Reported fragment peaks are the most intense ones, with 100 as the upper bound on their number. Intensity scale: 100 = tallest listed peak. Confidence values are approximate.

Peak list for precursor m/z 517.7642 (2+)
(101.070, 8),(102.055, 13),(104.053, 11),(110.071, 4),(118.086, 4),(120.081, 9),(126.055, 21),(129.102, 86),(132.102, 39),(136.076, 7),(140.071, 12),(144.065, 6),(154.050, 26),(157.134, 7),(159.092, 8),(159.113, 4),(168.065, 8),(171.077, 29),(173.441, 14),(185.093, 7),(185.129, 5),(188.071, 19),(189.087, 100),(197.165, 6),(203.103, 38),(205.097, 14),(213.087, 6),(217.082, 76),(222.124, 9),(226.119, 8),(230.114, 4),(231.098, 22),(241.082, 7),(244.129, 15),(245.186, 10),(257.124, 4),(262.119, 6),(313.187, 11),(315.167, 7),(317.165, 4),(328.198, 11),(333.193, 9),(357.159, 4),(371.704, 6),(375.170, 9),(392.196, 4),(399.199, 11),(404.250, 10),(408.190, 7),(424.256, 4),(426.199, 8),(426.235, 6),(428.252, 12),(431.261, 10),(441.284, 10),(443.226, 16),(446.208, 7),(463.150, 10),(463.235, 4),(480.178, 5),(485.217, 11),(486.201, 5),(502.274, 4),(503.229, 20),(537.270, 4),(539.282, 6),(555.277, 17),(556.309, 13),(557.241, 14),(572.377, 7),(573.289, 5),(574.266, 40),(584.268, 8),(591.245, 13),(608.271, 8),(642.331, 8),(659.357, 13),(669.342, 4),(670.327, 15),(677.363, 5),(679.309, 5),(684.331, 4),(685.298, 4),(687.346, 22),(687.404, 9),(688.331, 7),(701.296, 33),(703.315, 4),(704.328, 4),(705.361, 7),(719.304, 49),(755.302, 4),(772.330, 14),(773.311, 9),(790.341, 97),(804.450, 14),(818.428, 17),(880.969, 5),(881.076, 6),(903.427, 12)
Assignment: SEMDKQALI (prob. 0.99)
Calculated mass: 1033.5114 Da
Mass error: +2.4 ppm
Bond coverage: 7 of 8
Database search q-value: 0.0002
Protein's organism: Homo sapiens
Peaks accounted for:
132.102	y1
245.186	y2
572.377	y5
687.404	y6
217.082	b2
463.150	b4
591.245	b5
719.304	b6
790.341	b7
903.427	b8
701.296	b6-H2O
772.330	b7-H2O
773.311	b7-NH3
189.087	a2
313.187	internal-QAL
328.198	internal-KQA
375.170	internal-MDK
441.284	internal-KQAL
443.226	internal-DKQA
503.229	internal-MDKQ
101.070	Imm-Q
102.055	Imm-E
104.053	Imm-M

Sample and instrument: The sample derives from Homo sapiens. Cryomilled cells lysed in IGEPAL buffer; HLA-I complexes captured with W6/32 antibody, eluted with 10% acetic acid, RP-HPLC fractionated into 48 fractions concatenated to 10; nanoLC C18 Orbitrap Fusion DDA, HCD, no enzyme. Sample preparation did not include digestion with a protease. The peptides were measured on Orbitrap Fusion.